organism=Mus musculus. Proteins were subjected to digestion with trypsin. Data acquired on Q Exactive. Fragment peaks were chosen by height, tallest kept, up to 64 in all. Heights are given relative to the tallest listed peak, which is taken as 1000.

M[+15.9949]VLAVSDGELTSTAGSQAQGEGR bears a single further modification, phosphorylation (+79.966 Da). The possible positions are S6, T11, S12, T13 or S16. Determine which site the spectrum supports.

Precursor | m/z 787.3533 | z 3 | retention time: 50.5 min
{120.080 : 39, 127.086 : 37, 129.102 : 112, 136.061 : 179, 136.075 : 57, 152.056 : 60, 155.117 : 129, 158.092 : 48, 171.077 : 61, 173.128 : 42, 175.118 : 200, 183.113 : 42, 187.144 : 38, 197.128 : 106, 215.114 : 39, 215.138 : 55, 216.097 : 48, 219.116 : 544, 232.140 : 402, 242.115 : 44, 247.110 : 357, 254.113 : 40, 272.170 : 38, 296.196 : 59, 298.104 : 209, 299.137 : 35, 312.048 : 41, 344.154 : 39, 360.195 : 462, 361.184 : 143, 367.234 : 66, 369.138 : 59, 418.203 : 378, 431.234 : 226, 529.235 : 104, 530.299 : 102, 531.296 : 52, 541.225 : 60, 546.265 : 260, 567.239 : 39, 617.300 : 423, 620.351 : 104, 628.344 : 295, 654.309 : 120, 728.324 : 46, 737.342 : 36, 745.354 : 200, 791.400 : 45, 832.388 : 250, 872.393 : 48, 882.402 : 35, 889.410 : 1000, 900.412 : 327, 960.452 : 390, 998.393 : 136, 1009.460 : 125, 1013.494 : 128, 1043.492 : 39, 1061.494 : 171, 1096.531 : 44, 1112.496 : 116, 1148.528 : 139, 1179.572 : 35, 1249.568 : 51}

Ion(s) b9 at 998.393 and y13 at 1249.568: match for S6, no match for T11. The signal assigned to b9 at 998.393, y12 at 1148.528 and y13 at 1249.568 is compatible with S6 and not with S12. A fit to b9 at 998.393, y11 at 1061.494 and y12 at 1148.528 is obtained with S6 and not with T13. Localized to S6: M[+15.9949]VLAVS[+79.9663]DGELTSTAGSQAQGEGR.

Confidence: 0.99
Fragment assignments:
158.092	y1-NH3
175.118	y1
183.113	b2-CH4SO
187.144	int(LT-CO)
197.128	int(LT-H2O)
215.114	y2-NH3
215.138	int(LT)
216.097	int(SQ)
219.116	a2
232.140	y2
247.110	b2
296.196	b3-CH4SO
344.154	y3-NH3
360.195	b3
361.184	y3
367.234	b4-CH4SO
418.203	y4
431.234	b4
529.235	y5-NH3
530.299	b5
546.265	y5
617.300	y6
728.324	y7-NH3
737.342	y15-H2O++
745.354	y7
832.388	y8
889.410	y9
900.412	b9-H3PO4
960.452	y10
998.393	b9
1013.494	b10-H3PO4
1043.492	y11-H2O
1061.494	y11
1148.528	y12
1249.568	y13